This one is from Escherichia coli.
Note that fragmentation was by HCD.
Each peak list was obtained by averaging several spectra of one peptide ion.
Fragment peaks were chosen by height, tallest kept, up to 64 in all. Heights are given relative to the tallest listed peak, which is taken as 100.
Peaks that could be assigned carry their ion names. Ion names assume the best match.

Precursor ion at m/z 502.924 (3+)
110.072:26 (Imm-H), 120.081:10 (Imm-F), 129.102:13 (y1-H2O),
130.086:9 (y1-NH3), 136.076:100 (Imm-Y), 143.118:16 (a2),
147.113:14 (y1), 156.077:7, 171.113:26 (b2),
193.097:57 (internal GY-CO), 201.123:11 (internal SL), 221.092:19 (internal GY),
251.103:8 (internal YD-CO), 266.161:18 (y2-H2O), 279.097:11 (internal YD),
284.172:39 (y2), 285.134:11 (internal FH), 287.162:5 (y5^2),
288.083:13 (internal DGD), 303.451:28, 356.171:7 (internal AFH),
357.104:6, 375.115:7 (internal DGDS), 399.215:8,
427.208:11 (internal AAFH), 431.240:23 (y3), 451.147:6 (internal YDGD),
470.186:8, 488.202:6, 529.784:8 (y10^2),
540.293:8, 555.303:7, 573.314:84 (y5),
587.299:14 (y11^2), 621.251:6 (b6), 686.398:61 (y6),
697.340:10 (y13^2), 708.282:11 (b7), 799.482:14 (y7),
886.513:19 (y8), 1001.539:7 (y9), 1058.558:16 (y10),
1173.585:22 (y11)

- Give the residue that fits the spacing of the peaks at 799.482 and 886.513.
  Delta = 87.031; match: serine (S) (residue mass 87.032).

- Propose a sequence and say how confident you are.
  LGYDGDSLLAAFHK
Match probability: 0.99